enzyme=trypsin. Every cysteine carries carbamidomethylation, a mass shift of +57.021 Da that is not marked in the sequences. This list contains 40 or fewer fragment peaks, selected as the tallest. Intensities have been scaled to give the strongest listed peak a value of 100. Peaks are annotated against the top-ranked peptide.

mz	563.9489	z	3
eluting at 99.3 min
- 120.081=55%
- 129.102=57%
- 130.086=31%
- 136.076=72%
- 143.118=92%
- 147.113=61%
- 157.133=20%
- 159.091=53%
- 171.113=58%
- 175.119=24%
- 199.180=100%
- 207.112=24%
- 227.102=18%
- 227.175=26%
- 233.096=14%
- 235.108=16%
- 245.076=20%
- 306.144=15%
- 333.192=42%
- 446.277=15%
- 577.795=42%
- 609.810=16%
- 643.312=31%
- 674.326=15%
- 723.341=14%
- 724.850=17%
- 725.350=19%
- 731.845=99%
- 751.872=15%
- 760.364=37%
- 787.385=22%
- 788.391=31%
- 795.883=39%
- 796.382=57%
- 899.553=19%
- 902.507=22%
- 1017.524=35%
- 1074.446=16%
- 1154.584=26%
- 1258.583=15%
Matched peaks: y1-H2O (129.102); y1-NH3 (130.086); Imm-Y (136.076); a2 (143.118); y1 (147.113); Imm-W (159.091); b2 (171.113); internal AY-CO (207.112); internal AY (235.108); internal AAY (306.144); y2 (333.192); y3 (446.277); y9^2 (577.795); y10^2 (643.312); y11^2 (724.850); y11^2 M+1 (725.350); y12^2 (760.364); y13^2 (795.883); y13^2 M+1 (796.382); y8 (1017.524); y9 (1154.584)
Proposed sequence: VAAYMHDLDVELWK
Confidence in the match: firm
Other candidates: none found
Molecular formula: C78H116N18O22S; Calculated monoisotopic mass: 1688.8232 Da; Precursor mass error: +1.0 ppm; Share of listed intensity explained: 60%; Bonds covered: 9 of 13; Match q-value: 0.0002; Precursor neutral mass: 1688.825 Da; Residues whose order the peaks leave open: D7-E11